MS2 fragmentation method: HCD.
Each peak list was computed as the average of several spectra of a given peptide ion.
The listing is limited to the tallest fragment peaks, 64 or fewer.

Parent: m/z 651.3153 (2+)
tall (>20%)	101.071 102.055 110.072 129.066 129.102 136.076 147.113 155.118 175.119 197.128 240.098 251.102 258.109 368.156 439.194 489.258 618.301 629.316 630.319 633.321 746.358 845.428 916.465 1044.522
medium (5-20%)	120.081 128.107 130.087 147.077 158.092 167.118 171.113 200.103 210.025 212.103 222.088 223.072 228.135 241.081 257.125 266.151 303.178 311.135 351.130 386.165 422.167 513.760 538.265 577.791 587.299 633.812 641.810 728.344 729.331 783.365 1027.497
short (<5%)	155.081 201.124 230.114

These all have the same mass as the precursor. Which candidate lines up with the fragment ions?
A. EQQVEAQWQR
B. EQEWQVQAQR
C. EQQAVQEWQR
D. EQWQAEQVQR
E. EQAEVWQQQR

Candidate C, EQQAVQEWQR.

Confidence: 99%
Assignments: 746.358 -> y5, 368.156 -> b3-H2O, 845.428 -> y6, 916.465 -> y7, 240.098 -> b2-H2O, 439.194 -> b4-H2O, 1044.522 -> y8, 175.119 -> y1, 618.301 -> y4, 101.071 -> Q immonium, 489.258 -> y3, 258.109 -> b2, 102.055 -> a1, 729.331 -> y5-NH3, 513.760 -> y8-H2O^2, 303.178 -> y2, 1027.497 -> y8-NH3, 228.135 -> int. VQ, 257.125 -> int. QQ, 728.344 -> y5-H2O, 241.081 -> b2-NH3, 386.165 -> b3, 200.103 -> int. QA, 171.113 -> int. AV, 538.265 -> b5-H2O, 577.791 -> y9-H2O^2, 158.092 -> y1-NH3, 230.114 -> a2